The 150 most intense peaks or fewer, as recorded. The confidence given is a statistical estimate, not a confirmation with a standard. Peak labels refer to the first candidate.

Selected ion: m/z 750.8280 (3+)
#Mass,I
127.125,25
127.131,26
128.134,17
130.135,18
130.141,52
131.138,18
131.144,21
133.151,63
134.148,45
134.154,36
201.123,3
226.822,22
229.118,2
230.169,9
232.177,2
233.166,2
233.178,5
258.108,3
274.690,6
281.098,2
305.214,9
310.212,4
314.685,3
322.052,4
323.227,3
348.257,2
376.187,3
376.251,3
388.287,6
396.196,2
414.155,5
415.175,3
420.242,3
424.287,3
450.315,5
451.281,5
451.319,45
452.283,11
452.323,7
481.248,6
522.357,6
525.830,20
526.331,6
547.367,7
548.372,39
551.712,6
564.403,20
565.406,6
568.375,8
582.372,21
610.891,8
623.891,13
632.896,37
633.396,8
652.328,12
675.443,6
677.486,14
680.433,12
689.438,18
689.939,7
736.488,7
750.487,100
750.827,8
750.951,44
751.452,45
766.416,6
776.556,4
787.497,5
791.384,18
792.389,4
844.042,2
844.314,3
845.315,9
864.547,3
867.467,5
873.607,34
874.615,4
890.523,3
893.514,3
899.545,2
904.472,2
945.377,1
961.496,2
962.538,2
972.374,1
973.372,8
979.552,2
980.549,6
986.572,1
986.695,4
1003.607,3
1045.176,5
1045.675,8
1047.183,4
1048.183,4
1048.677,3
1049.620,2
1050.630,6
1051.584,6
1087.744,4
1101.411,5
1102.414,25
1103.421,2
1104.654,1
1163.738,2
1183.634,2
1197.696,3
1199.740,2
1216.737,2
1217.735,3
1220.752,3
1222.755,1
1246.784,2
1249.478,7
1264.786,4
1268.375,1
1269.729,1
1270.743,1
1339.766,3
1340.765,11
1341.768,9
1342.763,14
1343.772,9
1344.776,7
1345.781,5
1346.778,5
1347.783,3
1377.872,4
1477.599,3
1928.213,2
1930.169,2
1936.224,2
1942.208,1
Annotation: y1+ 451.32 | y2+ 564.40 | y3+ 677.49 | y4+ 776.56 | y5+ 873.61 | y6+ 986.70 | y7+ 1087.74 | b1+ 376.25 | b4++ 525.83 | b5+ 1163.74 | b5++ 582.37 | b6+ 1264.79 | b6++ 632.90 | b7+ 1377.87 | b7++ 689.44 | b9++ 787.50 | b10++ 844.04 | b6-H2O+ 1246.78 | b6-H2O++ 623.89 | b7-H2O++ 680.43 | a1+ 348.26 | precursor+++ 750.83 | LPV internal 310.21 | whole tag 305.21 | tag reporter 127.13 | tag reporter 127.13 | tag reporter 128.13 | tag reporter 130.14 | tag reporter 130.14 | tag reporter 131.14 | tag reporter 131.14 | tag reporter 133.15 | tag reporter 134.15 | tag reporter 134.15 | y1+ 13C 452.32 | b4++ 13C 526.33 | y2+ 13C 565.41 | b6++ 13C 633.40 | b7++ 13C 689.94 | y5+ 13C 874.62
Best candidate: (tmtpro)-AK(tmtpro)NQITLPVILK(tmtpro)
Estimated confidence: 99%
Also possible: nothing close
Molecular formula: C86[13C]21H187N19[15N]6O25
Mass error: -1.5 ppm
Intensity explained: 50%
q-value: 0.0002
Order not shown by the fragments: K2-Q4
Probably mixed in: (tmtpro)-FWQTLAK(tmtpro)/2 at m/z 751.45, with y2+ 522.36 | y4+ 736.49 | b3+ 766.42 | y5+ 864.55 | b4+ 867.47 | b5+ 980.55 | y6+ 1050.63 | b6+ 1051.58

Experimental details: Proteolysis was carried out with trypsin. The instrument was Orbitrap Fusion Lumos.